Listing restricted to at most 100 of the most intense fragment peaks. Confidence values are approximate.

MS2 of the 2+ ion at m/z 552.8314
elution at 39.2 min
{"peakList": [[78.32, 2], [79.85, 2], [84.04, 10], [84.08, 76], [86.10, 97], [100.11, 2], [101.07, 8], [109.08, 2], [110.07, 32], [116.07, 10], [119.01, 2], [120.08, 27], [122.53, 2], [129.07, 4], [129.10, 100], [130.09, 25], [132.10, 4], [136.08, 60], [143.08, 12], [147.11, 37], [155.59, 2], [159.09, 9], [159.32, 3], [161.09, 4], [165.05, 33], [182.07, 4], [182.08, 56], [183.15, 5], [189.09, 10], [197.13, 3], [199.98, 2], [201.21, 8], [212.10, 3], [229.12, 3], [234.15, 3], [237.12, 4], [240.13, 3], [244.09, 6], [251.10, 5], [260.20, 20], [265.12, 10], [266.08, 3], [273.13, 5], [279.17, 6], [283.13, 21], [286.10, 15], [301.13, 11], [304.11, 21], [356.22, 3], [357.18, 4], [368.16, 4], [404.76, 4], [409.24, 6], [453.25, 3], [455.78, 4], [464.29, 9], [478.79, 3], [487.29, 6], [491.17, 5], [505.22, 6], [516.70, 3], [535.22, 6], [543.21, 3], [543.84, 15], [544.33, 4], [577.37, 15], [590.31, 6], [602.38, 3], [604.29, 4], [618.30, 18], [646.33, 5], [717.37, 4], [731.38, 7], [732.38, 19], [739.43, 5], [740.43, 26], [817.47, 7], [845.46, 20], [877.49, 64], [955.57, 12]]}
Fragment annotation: 147.11 is y1 +K; 260.20 is y2 +L; 577.37 is y5 +GFI; 740.43 is y6 +Y; 877.49 is y7 +H; 732.38 is b6; 845.46 is b7 +I; 129.10 is y1-H2O; 130.09 is y1-NH3; 817.47 is a7; 273.13 is HY-CO internal; 301.13 is HY internal; 368.16 is YGF internal; 505.22 is HYGF internal; 84.08 is K-NH3 immonium; 86.10 is L/I immonium; 110.07 is H immonium; 120.08 is F immonium; 136.08 is Y immonium
Call: KVHYGFILK [0.99]
PTMs: none; Mass error: -0.8 ppm; Cleavages seen: 6 of 8; Organism: Homo sapiens; Precursor neutral mass: 1103.648 Da; Order taken from the database: K1-V2, G5-F6

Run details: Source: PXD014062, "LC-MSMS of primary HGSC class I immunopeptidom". Sample organism: Homo sapiens. Experimental condition: material: ovarian tumor tissue; clinical group: high-grade serous ovarian carcinoma; extract: MHC class I immunoprecipitated peptides (W6/32). Take into account that no protease digestion was applied to these peptides. Acquired on Q Exactive HF.